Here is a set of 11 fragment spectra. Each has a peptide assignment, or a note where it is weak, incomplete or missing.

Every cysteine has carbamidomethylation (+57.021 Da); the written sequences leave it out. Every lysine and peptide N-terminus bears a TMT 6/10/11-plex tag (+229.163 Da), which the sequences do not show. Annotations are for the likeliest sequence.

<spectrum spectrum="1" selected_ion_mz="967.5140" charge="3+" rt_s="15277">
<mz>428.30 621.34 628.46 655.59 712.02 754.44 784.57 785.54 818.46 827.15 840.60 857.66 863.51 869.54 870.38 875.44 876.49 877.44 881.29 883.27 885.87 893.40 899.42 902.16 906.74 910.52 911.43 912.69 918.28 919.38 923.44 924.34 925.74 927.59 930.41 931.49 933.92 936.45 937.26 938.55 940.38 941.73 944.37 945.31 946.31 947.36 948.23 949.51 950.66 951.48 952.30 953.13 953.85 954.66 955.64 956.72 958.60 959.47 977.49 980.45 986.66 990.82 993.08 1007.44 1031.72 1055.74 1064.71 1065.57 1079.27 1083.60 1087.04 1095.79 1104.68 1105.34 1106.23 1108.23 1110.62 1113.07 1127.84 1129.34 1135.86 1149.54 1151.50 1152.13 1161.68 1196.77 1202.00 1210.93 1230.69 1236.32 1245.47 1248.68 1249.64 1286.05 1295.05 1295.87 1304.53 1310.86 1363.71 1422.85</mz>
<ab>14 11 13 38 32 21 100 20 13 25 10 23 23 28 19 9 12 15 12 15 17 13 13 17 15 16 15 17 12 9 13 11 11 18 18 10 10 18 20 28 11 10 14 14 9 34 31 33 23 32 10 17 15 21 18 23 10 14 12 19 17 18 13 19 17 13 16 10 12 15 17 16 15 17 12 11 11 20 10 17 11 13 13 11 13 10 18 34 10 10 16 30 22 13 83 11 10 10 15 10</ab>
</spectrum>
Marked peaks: y(9) at 910.52, y(10) +P at 1007.44, y(11) +G at 1064.71, y(13) +PS at 1248.68, y(14) +D at 1363.71, b(2) +VV at 428.30, b(4) +SI at 628.46, b(6) +GV at 784.57, b(10) at 1196.77, b(11)++ +L at 655.59, b(12) +L at 1422.85, b(12)++ at 712.02, b(14)++ +DD at 827.15, b(17)++ +PSG at 947.36, b(19)++ +PA at 1031.72, b(23)++ at 1210.93, b(25)-H2O++ at 1295.05, b(6) 13C at 785.54, y(11) 13C at 1065.57, y(13) 13C at 1249.64
Sequence: VVSIGVPVSELLDDPSGPAGSLTSVEF
Match confidence: good, 90%
Modifications: only the fixed ones
Precursor mass error: -2.3 ppm
Bonds covered: 13 of 26
Protein: Alanine--tRNA ligase, cytoplasmic (Aars1, P50475)
Organism: Rattus norvegicus

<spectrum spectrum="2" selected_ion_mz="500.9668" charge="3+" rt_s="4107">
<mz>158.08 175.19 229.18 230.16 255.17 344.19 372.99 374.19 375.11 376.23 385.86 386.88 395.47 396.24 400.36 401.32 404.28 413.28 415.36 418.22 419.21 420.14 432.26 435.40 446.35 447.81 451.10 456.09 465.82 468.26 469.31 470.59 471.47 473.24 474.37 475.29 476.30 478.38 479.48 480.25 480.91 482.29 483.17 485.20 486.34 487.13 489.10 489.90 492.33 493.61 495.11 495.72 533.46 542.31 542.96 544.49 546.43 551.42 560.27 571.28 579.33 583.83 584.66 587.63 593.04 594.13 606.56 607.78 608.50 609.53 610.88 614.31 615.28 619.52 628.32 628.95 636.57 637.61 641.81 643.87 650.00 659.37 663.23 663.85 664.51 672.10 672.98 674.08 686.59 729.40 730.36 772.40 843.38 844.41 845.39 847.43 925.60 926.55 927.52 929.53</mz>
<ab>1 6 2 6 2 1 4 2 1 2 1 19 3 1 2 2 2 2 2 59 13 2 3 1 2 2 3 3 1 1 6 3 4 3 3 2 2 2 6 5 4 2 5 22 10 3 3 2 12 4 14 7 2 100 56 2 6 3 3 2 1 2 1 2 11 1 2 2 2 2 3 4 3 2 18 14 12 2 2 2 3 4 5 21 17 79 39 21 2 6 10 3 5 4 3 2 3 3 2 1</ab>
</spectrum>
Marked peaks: y(1) +R at 175.19, y(4) +TAA at 418.22, y(7) +PVD at 729.40, b(4) at 772.40, b(6)++ +PV at 485.20, b(7)++ +D at 542.31, b(8)++ +T at 593.04, b(9)++ +A at 628.32, b(10)++ +A at 663.85, b(4)++ or y(9)+++ at 386.88, parent-H2O+++ at 495.11, y(4) 13C at 419.21
Sequence: GGAKPVDTAAR
Match confidence: firm, 99%
Modifications: only the fixed ones
Precursor mass error: -2.7 ppm
Bonds covered: 6 of 10
Protein: Eukaryotic translation initiation factor 4B (Eif4b, Q5RKG9)
Organism: Rattus norvegicus

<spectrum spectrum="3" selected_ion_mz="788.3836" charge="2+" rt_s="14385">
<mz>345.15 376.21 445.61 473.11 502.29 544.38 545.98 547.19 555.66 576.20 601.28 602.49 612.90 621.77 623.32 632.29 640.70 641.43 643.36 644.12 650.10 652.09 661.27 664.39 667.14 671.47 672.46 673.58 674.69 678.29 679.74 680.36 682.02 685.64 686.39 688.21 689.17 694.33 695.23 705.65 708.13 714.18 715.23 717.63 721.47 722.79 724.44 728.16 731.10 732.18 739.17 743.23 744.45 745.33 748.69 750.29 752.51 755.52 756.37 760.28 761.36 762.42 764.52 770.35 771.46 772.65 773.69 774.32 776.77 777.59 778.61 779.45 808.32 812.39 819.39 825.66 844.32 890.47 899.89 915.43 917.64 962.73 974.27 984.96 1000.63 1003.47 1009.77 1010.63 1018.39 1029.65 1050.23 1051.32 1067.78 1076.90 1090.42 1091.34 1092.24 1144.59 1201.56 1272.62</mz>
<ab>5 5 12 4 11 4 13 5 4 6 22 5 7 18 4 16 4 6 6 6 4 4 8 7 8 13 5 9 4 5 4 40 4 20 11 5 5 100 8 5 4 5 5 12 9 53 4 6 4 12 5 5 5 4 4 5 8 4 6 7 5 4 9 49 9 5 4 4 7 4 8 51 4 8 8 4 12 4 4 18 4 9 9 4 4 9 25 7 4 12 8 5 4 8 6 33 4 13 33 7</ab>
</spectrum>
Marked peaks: y(6) at 661.27, y(7) +A at 732.18, b(5) at 844.32, b(6) +A at 915.43, b(7) +N at 1029.65, b(8) +D at 1144.59, b(9) +G at 1201.56, y(6)-H2O at 643.36, parent-H2O++ at 779.45
Sequence: VVDDWANDGWGL
Match confidence: fair, 80%

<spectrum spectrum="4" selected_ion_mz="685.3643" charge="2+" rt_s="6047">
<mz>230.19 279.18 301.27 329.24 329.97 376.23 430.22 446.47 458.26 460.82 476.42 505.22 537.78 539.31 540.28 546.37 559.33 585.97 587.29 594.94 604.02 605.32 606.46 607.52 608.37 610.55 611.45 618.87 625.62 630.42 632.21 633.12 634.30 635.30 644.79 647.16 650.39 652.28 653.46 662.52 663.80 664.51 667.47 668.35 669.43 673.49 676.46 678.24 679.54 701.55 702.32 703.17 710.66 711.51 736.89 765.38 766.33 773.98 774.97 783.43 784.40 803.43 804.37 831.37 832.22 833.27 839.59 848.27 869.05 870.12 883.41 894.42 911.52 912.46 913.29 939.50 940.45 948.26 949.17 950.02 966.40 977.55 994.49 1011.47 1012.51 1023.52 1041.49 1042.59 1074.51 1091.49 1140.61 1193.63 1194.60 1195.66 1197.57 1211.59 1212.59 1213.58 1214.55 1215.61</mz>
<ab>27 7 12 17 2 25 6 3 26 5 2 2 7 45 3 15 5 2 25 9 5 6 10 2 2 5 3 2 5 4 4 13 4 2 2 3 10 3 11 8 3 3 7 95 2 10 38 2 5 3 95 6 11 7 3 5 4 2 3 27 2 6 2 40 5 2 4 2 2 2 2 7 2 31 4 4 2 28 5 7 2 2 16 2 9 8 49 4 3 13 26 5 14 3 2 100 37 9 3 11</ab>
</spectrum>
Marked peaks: y(1) +K at 376.23, y(2) +Y at 539.31, y(3) +E at 668.35, y(4) +D at 783.43, y(5) +E at 912.46, y(6) +E at 1041.49, b(1) +V at 329.24, b(2) +E at 458.26, b(3) +E at 587.29, b(4) +D at 702.32, b(5) +E at 831.37, b(6) +Y at 994.49, y(3)-H2O at 650.39, y(4)-H2O at 765.38, y(5)-H2O at 894.42, y(6)-H2O at 1023.52, a(1) at 301.27, a(2) at 430.22, a(3) at 559.33, a(6) at 966.40, parent-H2O++ at 676.46, y(2) 13C at 540.28, y(3) 13C at 669.43, b(4) 13C at 703.17, y(4) 13C at 784.40, b(5) 13C at 832.22, y(5) 13C at 913.29, y(6) 13C at 1042.59
Sequence: VEEDEYK
Match confidence: firm, 99%
Modifications: only the fixed ones
Precursor mass error: -2.8 ppm
Bonds covered: 6 of 6
Protein: Endoplasmin (Hsp90b1, Q66HD0)
Organism: Rattus norvegicus

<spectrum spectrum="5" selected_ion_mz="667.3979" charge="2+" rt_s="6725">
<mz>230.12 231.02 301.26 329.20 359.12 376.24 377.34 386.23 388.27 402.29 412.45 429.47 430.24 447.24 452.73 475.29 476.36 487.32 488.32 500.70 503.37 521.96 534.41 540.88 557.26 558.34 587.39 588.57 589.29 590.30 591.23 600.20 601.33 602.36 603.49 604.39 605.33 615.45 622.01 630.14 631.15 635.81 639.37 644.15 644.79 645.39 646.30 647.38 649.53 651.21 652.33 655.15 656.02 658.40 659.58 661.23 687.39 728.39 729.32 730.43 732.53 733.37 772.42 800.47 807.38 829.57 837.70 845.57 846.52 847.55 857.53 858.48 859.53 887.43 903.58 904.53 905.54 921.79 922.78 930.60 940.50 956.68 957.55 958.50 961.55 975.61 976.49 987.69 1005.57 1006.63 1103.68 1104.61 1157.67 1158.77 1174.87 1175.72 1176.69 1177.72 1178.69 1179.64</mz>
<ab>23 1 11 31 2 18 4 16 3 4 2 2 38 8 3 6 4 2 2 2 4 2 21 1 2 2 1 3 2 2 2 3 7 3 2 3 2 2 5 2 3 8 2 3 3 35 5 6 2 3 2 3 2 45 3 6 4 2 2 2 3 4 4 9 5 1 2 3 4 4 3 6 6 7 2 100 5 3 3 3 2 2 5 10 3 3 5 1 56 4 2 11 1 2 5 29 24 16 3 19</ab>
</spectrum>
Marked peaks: y(1) +K at 376.24, y(2) +A at 447.24, y(3) +S at 534.41, y(4) +I at 647.38, y(5) +C at 807.38, y(6) +P at 904.53, y(7) +T at 1005.57, b(1) +V at 329.20, b(2) +T at 430.24, b(4) +PC at 687.39, b(5) +I at 800.47, b(7) +SA at 958.50, b(7)-H2O at 940.50, a(1) at 301.26, a(2) at 402.29, a(5) at 772.42, parent-H2O++ at 658.40, y(1) 13C at 377.34, y(6) 13C at 905.54, y(7) 13C at 1006.63
Sequence: VTPCISAK
Match confidence: firm, 99%
Modifications: only the fixed ones
Precursor mass error: -2.1 ppm
Bonds covered: 7 of 7
Protein: Arginase-1 (Arg1, P07824)
Organism: Rattus norvegicus

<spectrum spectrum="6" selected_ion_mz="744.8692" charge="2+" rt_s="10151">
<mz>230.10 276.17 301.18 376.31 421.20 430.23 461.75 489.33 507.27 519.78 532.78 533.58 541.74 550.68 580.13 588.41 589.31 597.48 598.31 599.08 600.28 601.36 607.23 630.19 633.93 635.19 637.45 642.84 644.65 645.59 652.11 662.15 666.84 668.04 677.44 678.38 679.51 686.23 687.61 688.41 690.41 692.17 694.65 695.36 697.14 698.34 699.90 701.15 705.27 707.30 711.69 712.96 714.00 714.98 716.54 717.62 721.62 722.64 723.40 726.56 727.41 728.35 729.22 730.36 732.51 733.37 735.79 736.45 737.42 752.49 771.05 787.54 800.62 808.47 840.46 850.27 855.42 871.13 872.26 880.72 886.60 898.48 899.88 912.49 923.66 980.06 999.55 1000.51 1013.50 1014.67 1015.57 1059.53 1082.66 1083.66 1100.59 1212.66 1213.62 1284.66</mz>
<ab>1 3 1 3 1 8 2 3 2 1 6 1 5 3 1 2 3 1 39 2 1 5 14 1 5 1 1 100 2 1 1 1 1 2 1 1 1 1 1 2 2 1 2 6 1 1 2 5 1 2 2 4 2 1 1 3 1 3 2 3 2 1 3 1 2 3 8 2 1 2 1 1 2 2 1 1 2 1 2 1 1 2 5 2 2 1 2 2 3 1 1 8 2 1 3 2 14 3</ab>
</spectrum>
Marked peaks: y(2) +AW at 276.17, y(9) at 1059.53, b(2) +AE at 430.23, b(5) +PPQ at 752.49, b(7) +CT at 1013.50, b(8) +S at 1100.59, b(9) +L at 1213.62, b(10) +A at 1284.66, b(8)-H2O at 1082.66, parent-H2O++ at 735.79, b(7) 13C at 1014.67, b(8)-H2O 13C at 1083.66
Sequence: AEPPQCTSLAW
Match confidence: good, 90%
Modifications: only the fixed ones
Precursor mass error: -2.9 ppm
Bonds covered: 6 of 10

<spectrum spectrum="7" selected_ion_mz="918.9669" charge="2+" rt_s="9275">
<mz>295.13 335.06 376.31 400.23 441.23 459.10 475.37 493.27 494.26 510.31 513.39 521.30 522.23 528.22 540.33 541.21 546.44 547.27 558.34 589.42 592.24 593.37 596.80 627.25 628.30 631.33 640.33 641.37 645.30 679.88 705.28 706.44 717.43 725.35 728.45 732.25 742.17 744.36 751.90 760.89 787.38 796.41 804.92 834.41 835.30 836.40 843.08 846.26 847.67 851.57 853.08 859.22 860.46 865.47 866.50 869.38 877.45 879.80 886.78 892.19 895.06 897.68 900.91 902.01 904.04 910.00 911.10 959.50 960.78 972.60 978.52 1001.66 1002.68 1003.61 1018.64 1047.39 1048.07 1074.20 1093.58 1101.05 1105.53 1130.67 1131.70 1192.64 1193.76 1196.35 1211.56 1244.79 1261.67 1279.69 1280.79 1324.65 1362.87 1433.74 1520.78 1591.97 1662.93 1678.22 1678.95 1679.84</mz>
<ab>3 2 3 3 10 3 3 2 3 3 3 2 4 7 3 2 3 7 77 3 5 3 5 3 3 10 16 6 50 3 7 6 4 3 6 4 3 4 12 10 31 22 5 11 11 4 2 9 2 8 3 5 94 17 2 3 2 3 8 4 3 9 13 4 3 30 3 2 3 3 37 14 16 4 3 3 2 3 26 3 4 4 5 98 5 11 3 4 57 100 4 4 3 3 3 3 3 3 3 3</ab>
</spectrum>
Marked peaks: y(6) at 558.34, y(7) +S at 645.30, y(8) +V at 744.36, y(10) +ID at 972.60, b(2) +TY at 494.26, b(3) +F at 641.37, b(4) +S at 728.45, b(5) +H at 865.47, b(6) +I at 978.52, b(7) +D at 1093.58, b(8) +V at 1192.64, b(9) +S at 1279.69, b(9)++ at 640.33, b(11) +PG at 1433.74, b(12) +S at 1520.78, b(12)++ at 760.89, b(13)++ +A at 796.41, b(14)++ +Q at 860.46, y(6)-H2O at 540.33, y(7)-H2O at 627.25, b(9)-H2O at 1261.67, b(9)-H2O++ at 631.33, b(12)-H2O++ at 751.90, b(13)-H2O++ at 787.38, b(14)-H2O++ at 851.57, parent-H2O++ at 910.00, b(5) 13C at 866.50, b(8) 13C at 1193.76, b(9) 13C at 1280.79
Sequence: TYFSHIDVSPGSAQV
Match confidence: firm, 99%
Modifications: only the fixed ones
Precursor mass error: -3.5 ppm
Bonds covered: 12 of 14

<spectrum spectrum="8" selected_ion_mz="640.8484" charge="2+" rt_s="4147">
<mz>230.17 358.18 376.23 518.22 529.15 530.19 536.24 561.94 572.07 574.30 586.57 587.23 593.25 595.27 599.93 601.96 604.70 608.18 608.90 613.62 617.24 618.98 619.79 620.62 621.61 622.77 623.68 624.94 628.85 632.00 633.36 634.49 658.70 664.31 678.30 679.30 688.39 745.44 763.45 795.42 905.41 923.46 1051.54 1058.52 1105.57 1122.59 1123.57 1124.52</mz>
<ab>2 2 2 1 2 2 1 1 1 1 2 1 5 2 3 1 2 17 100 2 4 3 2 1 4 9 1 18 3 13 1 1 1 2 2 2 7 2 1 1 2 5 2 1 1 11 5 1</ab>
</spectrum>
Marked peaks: y(4) at 617.24, y(5) +A at 688.39, b(3) +TM(ox)D at 593.25, b(4) +A at 664.31, b(7) +SGP at 905.41, parent-H2O++ at 632.00
Sequence: TM(ox)DASGPK
Match confidence: tentative, 50%

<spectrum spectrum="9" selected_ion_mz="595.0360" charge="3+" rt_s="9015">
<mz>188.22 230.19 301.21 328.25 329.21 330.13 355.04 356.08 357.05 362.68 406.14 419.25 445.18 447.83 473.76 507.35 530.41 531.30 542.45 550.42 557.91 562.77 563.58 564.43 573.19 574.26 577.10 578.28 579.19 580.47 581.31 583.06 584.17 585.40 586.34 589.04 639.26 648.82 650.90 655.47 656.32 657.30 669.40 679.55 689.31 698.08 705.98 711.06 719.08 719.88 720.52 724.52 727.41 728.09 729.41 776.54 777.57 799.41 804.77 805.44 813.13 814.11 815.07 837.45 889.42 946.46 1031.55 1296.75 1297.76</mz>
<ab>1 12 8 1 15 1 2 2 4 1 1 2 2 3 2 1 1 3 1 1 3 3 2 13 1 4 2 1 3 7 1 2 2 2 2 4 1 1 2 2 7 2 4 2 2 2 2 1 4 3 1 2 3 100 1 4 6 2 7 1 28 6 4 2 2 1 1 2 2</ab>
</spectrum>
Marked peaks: y(6) at 656.32, y(8)++ +TK at 557.91, y(11)++ +PGW at 728.09, b(1) +V at 329.21, b(6)++ at 564.43, b(10)++ at 776.54, y(11)-H2O++ at 719.08, a(1) at 301.21, parent-H2O+++ at 589.04, y(6) 13C at 657.30
Sequence: VPGWTKPITIGR
Match confidence: firm, 99%
Modifications: only the fixed ones
Precursor mass error: -3.4 ppm
Bonds covered: 4 of 11
Protein: Isocitrate dehydrogenase [NADP], mitochondrial (Idh2, P56574)
Organism: Rattus norvegicus

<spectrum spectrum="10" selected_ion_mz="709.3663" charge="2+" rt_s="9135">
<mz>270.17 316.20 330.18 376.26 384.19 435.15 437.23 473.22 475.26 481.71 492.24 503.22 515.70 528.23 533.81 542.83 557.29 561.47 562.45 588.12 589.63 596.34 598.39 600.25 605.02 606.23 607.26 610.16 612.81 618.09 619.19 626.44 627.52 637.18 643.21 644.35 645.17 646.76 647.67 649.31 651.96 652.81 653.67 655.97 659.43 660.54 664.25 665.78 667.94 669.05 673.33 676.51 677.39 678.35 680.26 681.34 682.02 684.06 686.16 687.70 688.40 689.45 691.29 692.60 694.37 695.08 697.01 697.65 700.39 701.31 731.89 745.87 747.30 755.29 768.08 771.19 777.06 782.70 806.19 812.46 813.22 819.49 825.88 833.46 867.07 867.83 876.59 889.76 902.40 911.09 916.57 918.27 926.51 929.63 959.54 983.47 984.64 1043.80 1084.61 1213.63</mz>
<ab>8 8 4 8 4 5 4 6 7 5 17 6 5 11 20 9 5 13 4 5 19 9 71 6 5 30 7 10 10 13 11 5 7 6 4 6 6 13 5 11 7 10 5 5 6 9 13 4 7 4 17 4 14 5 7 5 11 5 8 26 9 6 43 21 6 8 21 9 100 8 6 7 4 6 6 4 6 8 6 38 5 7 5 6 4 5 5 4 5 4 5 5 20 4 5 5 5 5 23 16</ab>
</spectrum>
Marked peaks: y(3) +TEW at 435.15, y(4) +G at 492.24, y(5) +N at 606.23, y(7) +QV at 833.46, b(5) at 812.46, b(6) +N at 926.51, b(7) +G at 983.47, b(8) +T at 1084.61, b(9) +E at 1213.63, y(2)-H2O at 316.20, a(3) at 557.29, parent-H2O++ at 700.39, y(5) 13C at 607.26
Sequence: LQNQVNGTEW
Match confidence: firm, 99%
Modifications: only the fixed ones
Precursor mass error: -1.4 ppm
Bonds covered: 6 of 9

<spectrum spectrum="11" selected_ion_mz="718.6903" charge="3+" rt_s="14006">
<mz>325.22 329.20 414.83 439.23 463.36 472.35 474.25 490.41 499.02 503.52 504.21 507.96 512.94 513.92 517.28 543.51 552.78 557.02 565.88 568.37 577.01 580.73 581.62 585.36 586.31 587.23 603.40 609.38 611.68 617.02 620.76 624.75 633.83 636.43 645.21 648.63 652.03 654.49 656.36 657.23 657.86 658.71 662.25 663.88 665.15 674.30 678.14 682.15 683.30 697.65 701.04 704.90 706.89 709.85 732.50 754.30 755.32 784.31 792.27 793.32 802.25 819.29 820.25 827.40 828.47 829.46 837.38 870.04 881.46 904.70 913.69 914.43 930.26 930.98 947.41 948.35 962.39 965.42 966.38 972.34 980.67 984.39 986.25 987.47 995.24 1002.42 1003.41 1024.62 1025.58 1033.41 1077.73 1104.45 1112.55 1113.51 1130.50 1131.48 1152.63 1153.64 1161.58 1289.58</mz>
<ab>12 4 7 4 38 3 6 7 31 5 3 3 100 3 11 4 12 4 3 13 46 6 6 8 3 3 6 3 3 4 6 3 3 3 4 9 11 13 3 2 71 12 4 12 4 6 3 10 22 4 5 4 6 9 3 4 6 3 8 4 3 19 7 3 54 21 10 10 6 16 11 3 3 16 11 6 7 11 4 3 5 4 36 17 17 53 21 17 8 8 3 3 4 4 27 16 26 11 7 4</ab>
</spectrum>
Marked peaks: y(2) +YF at 329.20, y(6) at 792.27, y(8) +PI at 1002.42, y(9) +Q at 1130.50, b(2) +EL at 472.35, b(3) +L at 585.36, b(5) +EN at 828.47, b(6)++ +P at 463.36, b(7) +V at 1024.62, b(7)++ at 512.94, b(8) +Q at 1152.63, b(8)++ at 577.01, b(10)++ +PI at 682.15, b(13)++ +NDM(ox) at 870.04, b(14)++ +S at 913.69, b(15)++ +Y at 995.24, b(14)-H2O++ at 904.70, b(15)-H2O++ at 986.25, b(3) 13C at 586.31, y(6) 13C at 793.32, b(5) 13C at 829.46, y(8) 13C at 1003.41, b(7) 13C at 1025.58, y(9) 13C at 1131.48, b(8) 13C at 1153.64
Sequence: ELLENPVQPINDM(ox)SYF
Match confidence: good, 90%
Modifications: oxidation on M13
Precursor mass error: -2.9 ppm
Bonds covered: 10 of 15

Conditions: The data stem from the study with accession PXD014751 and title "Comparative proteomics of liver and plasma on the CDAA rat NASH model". The sample originates from Rattus norvegicus. The sample: strain: Han Wistar (RjHan:WI); time: 12 weeks on diet; diet: CDAA and CSAA animals mixed in one TMT plex. For digestion, trypsin was used. Tandem mass spectra were obtained on Orbitrap Fusion Lumos by means of CID fragmentation. Fragments were measured at unit resolution, so match them within 0.5 m/z.